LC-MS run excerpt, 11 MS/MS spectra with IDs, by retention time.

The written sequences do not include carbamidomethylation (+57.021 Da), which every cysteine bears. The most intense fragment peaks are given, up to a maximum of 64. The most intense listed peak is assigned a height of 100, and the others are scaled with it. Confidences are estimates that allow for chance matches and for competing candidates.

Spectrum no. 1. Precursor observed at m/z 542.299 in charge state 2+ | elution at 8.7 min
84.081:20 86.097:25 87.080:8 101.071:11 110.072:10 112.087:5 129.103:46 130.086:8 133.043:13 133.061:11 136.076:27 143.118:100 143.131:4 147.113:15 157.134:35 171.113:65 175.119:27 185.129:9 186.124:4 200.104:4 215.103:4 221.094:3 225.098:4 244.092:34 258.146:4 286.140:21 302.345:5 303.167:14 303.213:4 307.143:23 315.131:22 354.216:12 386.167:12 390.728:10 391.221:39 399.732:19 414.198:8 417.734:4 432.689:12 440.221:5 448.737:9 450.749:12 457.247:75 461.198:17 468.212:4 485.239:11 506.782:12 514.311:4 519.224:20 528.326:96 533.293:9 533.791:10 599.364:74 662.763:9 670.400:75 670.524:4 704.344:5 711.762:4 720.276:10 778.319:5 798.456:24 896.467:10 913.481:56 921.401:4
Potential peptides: {"AVDQAAPQKR": "99%"}
Mods: none | Elemental formula: C45H78N16O15 | Measured neutral mass: 1082.583 Da
Peak assignments: a2+ = 143.118; y4+ = 528.326; y6+ = 670.400; y8++ = 457.247; y5+ = 599.364; b2+ = 171.113; y8+ = 913.481; y7-NH3++ = 391.221; internal-DQ = 244.092; y1+ = 175.119; y7+ = 798.456; internal-DQA = 315.131; b3+ = 286.140; imm K-NH3 = 84.081; y7++ = 399.732; internal-PQK = 354.216; internal-DQAA = 386.167; y9++ = 506.782; b5+ = 485.239; imm Q = 101.071; p-NH3++ = 533.791; y8-NH3+ = 896.467; y8-NH3++ = 448.737; p-H2O++ = 533.293; b4+ = 414.198; imm R-NH3 = 112.087; internal-QA = 200.104; b5-NH3+ = 468.212; a3+ = 258.146; internal-VD = 215.103; y2+ = 303.213

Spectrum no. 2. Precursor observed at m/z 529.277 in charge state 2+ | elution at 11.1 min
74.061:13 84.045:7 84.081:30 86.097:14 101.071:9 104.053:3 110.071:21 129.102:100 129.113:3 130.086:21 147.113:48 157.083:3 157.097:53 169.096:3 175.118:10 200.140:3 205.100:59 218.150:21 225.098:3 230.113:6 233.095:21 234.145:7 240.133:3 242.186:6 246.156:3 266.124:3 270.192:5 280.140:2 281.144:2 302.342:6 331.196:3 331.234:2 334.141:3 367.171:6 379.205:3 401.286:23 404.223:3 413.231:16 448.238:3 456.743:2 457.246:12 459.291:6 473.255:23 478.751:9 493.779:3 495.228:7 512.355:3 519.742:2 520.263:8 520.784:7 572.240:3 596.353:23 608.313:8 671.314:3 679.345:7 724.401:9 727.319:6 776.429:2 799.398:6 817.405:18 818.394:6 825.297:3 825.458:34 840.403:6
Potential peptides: {"TMTQHQLAK": "98%"}
Mods: none | Elemental formula: C44H76N14O14S | Measured neutral mass: 1056.539 Da
Peak assignments: y1-H2O+ = 129.102; a2+ = 205.100; y1+ = 147.113; y7+ = 825.458; imm K-NH3 = 84.081; y5+ = 596.353; y1-NH3+ = 130.086; b2+ = 233.095; imm H = 110.071; y2+ = 218.150; y7++ = 413.231; imm L/I = 86.097; a1+ = 74.061; y8++ = 478.751; y6+ = 724.401; imm Q = 101.071; imm Q-NH3 = 84.045; internal-TQHQ = 495.228; y4+ = 459.291; b7+ = 840.403; b6+ = 727.319; internal-TQ = 230.113; internal-TQH = 367.171; internal-QH = 266.124; y2-H2O+ = 200.140; b3+ = 334.141; imm M = 104.053; y7-H2O++ = 404.223; internal-HQL = 379.205; y3+ = 331.234

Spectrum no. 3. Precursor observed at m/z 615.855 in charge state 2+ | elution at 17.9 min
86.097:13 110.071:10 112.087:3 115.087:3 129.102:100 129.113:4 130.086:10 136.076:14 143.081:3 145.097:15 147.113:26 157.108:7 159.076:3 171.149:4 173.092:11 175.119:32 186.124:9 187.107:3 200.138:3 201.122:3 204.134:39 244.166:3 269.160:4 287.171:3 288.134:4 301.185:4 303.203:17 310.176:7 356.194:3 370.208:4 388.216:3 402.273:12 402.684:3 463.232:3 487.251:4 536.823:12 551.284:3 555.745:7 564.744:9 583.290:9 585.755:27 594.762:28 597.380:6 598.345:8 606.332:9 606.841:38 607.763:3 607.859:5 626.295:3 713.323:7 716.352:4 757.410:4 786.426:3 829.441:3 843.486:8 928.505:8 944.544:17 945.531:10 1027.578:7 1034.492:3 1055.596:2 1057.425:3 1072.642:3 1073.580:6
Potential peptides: {"GTKTEQAIVVGK": "99%"}
Mods: none | Elemental formula: C53H95N15O18 | Measured neutral mass: 1229.695 Da
Peak assignments: y1-H2O+ = 129.102; y2+ = 204.134; y1+ = 147.113; y9+ = 944.544; y3+ = 303.203; imm L/I = 86.097; y10++ = 536.823; y4+ = 402.273; y1-NH3+ = 130.086; y2-H2O+ = 186.124; b9+ = 928.505; y8+ = 843.486; b10+ = 1027.578; b7+ = 716.352; internal-KTEQ = 487.251; b3-H2O+ = 269.160; b4-H2O+ = 370.208; b2+ = 159.076; b4+ = 388.216; b8+ = 829.441; y2-NH3+ = 187.107; b3+ = 287.171; y10+ = 1072.642; y10-NH3+ = 1055.596

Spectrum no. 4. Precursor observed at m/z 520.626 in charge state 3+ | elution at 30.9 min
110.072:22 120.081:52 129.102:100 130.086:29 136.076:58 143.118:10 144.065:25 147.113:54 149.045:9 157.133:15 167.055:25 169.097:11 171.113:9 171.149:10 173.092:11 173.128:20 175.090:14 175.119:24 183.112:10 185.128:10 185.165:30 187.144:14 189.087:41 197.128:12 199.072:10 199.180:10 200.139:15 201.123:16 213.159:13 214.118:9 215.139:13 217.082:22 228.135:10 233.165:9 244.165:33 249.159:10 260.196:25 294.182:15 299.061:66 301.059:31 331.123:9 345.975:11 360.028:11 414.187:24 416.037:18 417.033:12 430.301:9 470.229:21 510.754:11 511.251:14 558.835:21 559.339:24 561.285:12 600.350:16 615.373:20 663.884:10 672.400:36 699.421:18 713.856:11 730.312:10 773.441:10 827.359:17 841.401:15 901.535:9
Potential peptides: {"DTNLSKKDVEAVLK": "99%"}
Mods: none | Elemental formula: C67H118N18O24 | Measured neutral mass: 1558.856 Da
Peak assignments: y1-H2O+ = 129.102; y1+ = 147.113; a2+ = 189.087; y12++ = 672.400; y1-NH3+ = 130.086; y2+ = 260.196; y5+ = 559.339; b2+ = 217.082; y10++ = 558.835; y11++ = 615.373; b2-H2O+ = 199.072; y12-NH3++ = 663.884; y7+ = 773.441; y4+ = 430.301; b3+ = 331.123; y8+ = 901.535

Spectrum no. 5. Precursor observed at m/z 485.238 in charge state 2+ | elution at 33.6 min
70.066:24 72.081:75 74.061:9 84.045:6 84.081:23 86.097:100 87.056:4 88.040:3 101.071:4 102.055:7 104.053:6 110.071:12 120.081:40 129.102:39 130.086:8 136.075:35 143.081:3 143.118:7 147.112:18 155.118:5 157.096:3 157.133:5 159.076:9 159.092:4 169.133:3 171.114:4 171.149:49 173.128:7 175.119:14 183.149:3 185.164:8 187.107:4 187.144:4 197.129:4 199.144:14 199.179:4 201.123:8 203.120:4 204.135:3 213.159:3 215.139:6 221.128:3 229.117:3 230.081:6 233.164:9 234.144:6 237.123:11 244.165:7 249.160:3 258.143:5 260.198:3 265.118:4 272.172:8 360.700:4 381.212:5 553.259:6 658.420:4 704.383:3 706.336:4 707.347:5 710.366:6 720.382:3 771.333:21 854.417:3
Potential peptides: {"VVSMGDFSK": "99%"}
Mods: none | Elemental formula: C42H68N10O14S | Measured neutral mass: 968.461 Da
Peak assignments: imm V = 72.081; a2+ = 171.149; imm F = 120.081; y1-H2O+ = 129.102; imm K-NH3 = 84.081; y7+ = 771.333; y1+ = 147.112; b2+ = 199.144; y1-NH3+ = 130.086; y2+ = 234.144; imm M = 104.053; y5+ = 553.259; y3+ = 381.212; imm D = 88.040

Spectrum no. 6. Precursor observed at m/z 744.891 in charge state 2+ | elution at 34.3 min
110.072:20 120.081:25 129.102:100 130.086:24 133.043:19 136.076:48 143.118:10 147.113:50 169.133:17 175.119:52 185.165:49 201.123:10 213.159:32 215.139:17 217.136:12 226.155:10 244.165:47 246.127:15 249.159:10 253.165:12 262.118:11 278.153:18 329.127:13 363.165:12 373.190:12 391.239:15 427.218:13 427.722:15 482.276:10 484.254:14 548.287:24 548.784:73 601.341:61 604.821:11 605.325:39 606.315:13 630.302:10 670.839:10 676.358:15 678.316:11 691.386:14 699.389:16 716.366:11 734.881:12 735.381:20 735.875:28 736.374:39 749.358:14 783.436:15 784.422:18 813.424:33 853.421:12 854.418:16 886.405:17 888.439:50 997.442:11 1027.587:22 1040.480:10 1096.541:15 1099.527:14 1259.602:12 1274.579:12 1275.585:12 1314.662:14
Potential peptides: {"IVCFRPDLNAQR": "99%"}
Mods: only the fixed ones | Elemental formula: C64H105N21O18S | Measured neutral mass: 1487.767 Da
Peak assignments: y5+ = 601.341; y1+ = 175.119; b7+ = 888.439; a2+ = 185.165; p-NH3++ = 736.374; y7+ = 813.424; b2+ = 213.159; imm F = 120.081; imm C(cam) = 133.043; b5+ = 676.358; b11+ = 1314.662; y10-NH3+ = 1259.602; b3+ = 373.190; y6+ = 716.366; y10-NH3++ = 630.302
Looks chimeric with: FNTLQHAGDDLMK, charge 2, m/z 745.36; its peaks: y1+ = 147.113; b2+ = 262.118; y2+ = 278.153; b3+ = 363.165; y3+ = 391.239; y6+ = 678.316; y8+ = 886.405

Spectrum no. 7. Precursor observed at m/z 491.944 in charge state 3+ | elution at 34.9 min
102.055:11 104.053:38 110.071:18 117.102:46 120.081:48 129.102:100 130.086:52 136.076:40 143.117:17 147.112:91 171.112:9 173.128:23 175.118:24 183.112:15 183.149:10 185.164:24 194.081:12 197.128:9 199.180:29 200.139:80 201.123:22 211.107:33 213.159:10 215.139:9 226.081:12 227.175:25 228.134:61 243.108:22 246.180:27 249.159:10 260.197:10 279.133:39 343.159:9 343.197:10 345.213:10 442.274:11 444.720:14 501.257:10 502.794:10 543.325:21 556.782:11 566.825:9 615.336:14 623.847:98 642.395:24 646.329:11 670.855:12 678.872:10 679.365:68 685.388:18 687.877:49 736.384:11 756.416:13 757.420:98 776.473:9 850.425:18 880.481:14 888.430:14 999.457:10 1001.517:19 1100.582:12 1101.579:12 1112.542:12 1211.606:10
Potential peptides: {"VQNQIDRFNLVK": "99%"}
Mods: none | Elemental formula: C65H108N20O19 | Measured neutral mass: 1472.810 Da
Peak assignments: y1-H2O+ = 129.102; y10++ = 623.847; y1+ = 147.112; a2+ = 200.139; y11-NH3++ = 679.365; b2+ = 228.134; y1-NH3+ = 130.086; y11++ = 687.877; imm F = 120.081; b2-NH3+ = 211.107; y2+ = 246.180; internal-LV-CO = 185.164; internal-QN = 243.108; b8+ = 1001.517; y10-NH3++ = 615.336; y11-H2O++ = 678.872; internal-LV = 213.159; b10-NH3+ = 1211.606; b8++ = 501.257; y8++ = 502.794; y6+ = 776.473; y9++ = 566.825

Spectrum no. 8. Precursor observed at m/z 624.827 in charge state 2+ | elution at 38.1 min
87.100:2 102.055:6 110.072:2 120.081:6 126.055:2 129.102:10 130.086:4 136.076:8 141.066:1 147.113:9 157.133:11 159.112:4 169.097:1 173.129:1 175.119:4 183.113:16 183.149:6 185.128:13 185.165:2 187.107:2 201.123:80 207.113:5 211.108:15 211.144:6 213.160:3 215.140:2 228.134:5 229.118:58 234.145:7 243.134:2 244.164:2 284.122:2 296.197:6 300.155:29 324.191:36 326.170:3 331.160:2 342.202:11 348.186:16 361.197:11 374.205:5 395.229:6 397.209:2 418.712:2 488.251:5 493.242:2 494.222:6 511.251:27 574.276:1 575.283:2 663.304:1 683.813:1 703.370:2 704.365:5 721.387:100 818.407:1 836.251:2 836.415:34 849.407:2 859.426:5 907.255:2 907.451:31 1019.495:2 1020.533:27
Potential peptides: {"EVLADPLYNSK": "99%"}
Mods: none | Elemental formula: C56H89N13O19 | Measured neutral mass: 1247.639 Da
Peak assignments: y6+ = 721.387; a2+ = 201.123; b2+ = 229.118; b3-H2O+ = 324.191; y7+ = 836.415; y8+ = 907.451; internal-LAD = 300.155; y4+ = 511.251; y9+ = 1020.533; y3+ = 348.186; b2-H2O+ = 211.108; internal-LA = 185.128; b3+ = 342.202; internal-LA-CO = 157.133; y6++ = 361.197; y1-H2O+ = 129.102; y1+ = 147.113; imm Y = 136.076; y2+ = 234.145; internal-PL = 211.144; y4-NH3+ = 494.222; a1+ = 102.055; b4-H2O+ = 395.229; internal-PL-CO = 183.149; y6-NH3+ = 704.365; internal-PLY = 374.205; internal-PLYN = 488.251; y1-NH3+ = 130.086; internal-VL = 213.160; internal-DPL = 326.170; internal-PLYNS = 575.283; y7++ = 418.712; internal-VL-CO = 185.165; y6-H2O+ = 703.370; y3-NH3+ = 331.160; internal-ADP = 284.122; y4-H2O+ = 493.242; internal-LADP = 397.209; y7-H2O+ = 818.407

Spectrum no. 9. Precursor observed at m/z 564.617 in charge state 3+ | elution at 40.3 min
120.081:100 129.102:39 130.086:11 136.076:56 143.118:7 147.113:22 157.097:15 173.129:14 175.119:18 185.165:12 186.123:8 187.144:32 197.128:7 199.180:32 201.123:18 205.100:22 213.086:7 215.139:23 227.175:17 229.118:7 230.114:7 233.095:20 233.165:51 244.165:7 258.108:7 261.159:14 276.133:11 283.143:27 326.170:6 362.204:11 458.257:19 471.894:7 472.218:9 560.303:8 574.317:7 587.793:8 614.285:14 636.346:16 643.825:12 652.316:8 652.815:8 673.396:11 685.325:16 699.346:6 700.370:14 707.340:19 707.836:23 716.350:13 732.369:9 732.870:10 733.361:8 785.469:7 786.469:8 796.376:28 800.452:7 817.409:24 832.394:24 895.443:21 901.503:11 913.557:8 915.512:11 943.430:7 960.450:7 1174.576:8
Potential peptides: {"LFQETLQFAHDSGAK": "99%"}
Mods: none | Elemental formula: C76H114N20O24 | Measured neutral mass: 1690.829 Da
Peak assignments: imm F = 120.081; a2+ = 233.165; y1-H2O+ = 129.102; y8+ = 832.394; y13-NH3++ = 707.836; y1+ = 147.113; y13-H2O++ = 707.340; y2-NH3+ = 201.123; y7+ = 685.325; y6+ = 614.285; b2+ = 261.159; y13++ = 716.350; y4+ = 362.204; y1-NH3+ = 130.086; y9-NH3++ = 472.218; y11+ = 1174.576; y12++ 13C = 652.815; y12++ = 652.316; y11++ = 587.793; y9+ = 960.450; y5-H2O++ = 230.114; y9-NH3+ = 943.430

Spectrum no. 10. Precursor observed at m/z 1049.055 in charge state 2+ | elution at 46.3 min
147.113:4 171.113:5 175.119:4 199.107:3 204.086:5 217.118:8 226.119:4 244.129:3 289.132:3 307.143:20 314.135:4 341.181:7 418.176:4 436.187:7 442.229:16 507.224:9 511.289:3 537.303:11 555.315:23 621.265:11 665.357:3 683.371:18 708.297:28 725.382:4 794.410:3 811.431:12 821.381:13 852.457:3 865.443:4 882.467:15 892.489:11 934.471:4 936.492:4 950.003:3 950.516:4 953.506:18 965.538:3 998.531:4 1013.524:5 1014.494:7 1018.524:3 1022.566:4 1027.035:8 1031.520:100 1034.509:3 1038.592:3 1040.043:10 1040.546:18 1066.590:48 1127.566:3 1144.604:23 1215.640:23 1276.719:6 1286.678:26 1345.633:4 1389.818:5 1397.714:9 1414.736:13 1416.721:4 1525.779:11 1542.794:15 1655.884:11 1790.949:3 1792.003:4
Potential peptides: {"TPDKLQQAALPLLSNAECK": "99%"}
Mods: only the fixed ones | Elemental formula: C90H153N25O30S | Measured neutral mass: 2096.095 Da
Peak assignments: y9+ = 1031.520; b10+ = 1066.590; y6+ = 708.297; y12+ = 1286.678; y11+ = 1215.640; y10+ = 1144.604; b5+ = 555.315; y2+ = 307.143; p-NH3++ = 1040.546; b6+ = 683.371; b9+ = 953.506; b4+ = 442.229; b8+ = 882.467; y14+ = 1542.794; y13+ = 1414.736; y7+ = 821.381; b7+ = 811.431; b5-H2O+ = 537.303; y16++ = 892.489; y5+ = 621.265; y15+ = 1655.884; y14-NH3+ = 1525.779; p-H2O++ = 1040.043; y4+ = 507.224; y13-NH3+ = 1397.714; y9-NH3+ = 1014.494; internal-PDK = 341.181; y3+ = 436.187; b12+ = 1276.719; b13+ = 1389.818; a2+ = 171.113; y8+ = 934.471; b3+ = 314.135; y3-H2O+ = 418.176; y18++ = 998.531; b8-NH3+ = 865.443; y1+ = 147.113; b2+ = 199.107; b7-NH3+ = 794.410; a10+ = 1038.592; y17++ = 950.003; internal-DK = 244.129; b17+ = 1790.949; b6-H2O+ = 665.357; y2-H2O+ = 289.132; y10-NH3+ = 1127.566

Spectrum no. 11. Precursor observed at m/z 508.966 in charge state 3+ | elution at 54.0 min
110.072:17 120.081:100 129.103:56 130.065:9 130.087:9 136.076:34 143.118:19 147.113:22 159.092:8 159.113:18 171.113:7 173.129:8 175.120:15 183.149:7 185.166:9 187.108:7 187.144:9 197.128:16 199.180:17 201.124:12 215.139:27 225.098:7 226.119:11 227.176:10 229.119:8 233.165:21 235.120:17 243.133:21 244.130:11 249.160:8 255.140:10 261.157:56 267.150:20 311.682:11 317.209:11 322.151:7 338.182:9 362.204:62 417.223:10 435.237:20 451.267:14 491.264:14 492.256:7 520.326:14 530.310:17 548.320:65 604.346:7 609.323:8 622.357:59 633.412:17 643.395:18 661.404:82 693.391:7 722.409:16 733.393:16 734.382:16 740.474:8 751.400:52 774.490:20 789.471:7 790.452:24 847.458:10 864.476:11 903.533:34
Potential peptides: {"IPHSLLLEIFTNK": "99%"}
Mods: none | Elemental formula: C72H117N17O19 | Measured neutral mass: 1523.876 Da
Peak assignments: imm F = 120.081; b6+ = 661.404; b5+ = 548.320; y3+ = 362.204; y5+ = 622.357; y1-H2O+ = 129.103; y2+ = 261.157; y6+ = 751.400; b8+ = 903.533; internal-LE-CO = 215.139; y1+ = 147.113; internal-LE = 243.133; b4+ = 435.237; b7+ = 774.490; b6-H2O+ = 643.395; internal-LL-CO = 199.180; b5-H2O+ = 530.310; imm H = 110.072; internal-PH = 235.120; a6+ = 633.412; y6-H2O+ = 733.393; internal-HSLL = 451.267; a5+ = 520.326; y4-H2O+ = 491.264; internal-SL = 201.124; y2-NH3+ = 244.130; y7+ = 864.476; y5++ = 311.682; y4++ = 255.140; internal-LL = 227.176; b4-H2O+ = 417.223; y7-NH3+ = 847.458; y1-NH3+ = 130.087; internal-HSL = 338.182; internal-SL-CO = 173.129; internal-HS = 225.098; a2+ = 183.149; y5-H2O+ = 604.346; internal-PHS = 322.151

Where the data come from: The digestion used trypsin.